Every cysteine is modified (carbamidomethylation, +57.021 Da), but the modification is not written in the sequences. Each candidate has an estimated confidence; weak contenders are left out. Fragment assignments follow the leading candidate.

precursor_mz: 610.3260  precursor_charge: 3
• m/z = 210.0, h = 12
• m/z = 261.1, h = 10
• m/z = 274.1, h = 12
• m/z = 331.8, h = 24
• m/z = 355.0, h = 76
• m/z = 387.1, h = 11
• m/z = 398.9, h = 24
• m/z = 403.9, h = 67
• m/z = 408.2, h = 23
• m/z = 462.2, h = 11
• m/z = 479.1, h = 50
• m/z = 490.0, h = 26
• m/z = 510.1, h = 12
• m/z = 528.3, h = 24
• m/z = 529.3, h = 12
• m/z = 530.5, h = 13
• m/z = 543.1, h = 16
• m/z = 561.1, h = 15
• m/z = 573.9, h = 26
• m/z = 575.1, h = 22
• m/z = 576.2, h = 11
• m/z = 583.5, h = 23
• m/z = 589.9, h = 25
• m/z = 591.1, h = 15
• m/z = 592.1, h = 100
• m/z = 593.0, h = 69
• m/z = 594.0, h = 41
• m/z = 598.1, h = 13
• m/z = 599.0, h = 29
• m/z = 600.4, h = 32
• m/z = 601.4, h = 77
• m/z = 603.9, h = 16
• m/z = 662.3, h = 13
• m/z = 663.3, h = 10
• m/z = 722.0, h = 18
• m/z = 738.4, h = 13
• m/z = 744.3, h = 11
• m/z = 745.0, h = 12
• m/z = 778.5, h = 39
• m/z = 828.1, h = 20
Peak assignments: 274.1 is y2 | 387.1 is y3 | 744.3 is y6 | 528.3 is b5 | 722.0 is b13++ | 778.5 is b14++ | 828.1 is b15++ | 592.1 is b11-H2O++
Likeliest peptide: LNQATSVEEIDELIVR, 90%
Modifications: none
Mass error: -0.9 ppm
Residues whose order the peaks leave open: L1-T5, S6-I10, D11-L13

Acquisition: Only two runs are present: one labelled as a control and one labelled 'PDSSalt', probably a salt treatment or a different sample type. Proteolytic enzyme: trypsin. Fragmentation by CID. Fragment tolerance: 0.5 m/z.